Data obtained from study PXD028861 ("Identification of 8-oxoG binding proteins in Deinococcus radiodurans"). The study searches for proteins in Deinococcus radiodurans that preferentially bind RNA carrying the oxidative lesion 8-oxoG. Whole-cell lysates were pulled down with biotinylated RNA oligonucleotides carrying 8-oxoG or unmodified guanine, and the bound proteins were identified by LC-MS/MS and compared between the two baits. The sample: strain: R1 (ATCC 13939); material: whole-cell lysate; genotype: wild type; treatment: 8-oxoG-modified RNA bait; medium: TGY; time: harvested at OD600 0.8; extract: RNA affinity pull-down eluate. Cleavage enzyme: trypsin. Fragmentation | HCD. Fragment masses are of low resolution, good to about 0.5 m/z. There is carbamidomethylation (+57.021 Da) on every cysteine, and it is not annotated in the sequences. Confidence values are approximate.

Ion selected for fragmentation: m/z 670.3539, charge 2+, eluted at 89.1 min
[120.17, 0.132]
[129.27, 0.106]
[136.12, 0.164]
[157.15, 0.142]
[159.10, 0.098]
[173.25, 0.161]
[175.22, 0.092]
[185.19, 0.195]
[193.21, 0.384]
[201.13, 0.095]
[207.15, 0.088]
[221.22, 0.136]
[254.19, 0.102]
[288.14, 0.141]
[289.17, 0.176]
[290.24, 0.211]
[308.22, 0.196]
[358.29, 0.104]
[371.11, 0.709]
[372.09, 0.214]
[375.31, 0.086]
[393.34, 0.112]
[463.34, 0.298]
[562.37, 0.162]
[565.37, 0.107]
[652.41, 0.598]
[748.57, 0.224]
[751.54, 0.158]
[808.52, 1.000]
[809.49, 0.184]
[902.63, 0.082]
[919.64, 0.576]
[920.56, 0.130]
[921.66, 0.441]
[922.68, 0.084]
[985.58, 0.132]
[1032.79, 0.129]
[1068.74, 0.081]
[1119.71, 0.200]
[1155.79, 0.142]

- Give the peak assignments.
  imm. F: 120.17
y(1)-H2O or a(2): 157.15
y(1): 175.22
b(2): 185.19
b(3)-H2O: 254.19
y(3)-H2O: 375.31
y(3): 393.34
y(5): 565.37
y(6): 652.41
y(7): 751.54
y(8): 808.52
y(8) 13C: 809.49
a(10): 919.64
y(9): 921.66
y(9) 13C: 922.68
y(10): 1068.74
y(11): 1155.79

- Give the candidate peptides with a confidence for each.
  LASFLGVSGDAFR (confidence 0.99)

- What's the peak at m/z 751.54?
  The annotation at m/z 751.54 is y(7), which stands for the last 7 residues (VSGDAFR), charge 1+.

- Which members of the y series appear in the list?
  y1, y3, y5, y6, y7, y8, y9, y10 and y11.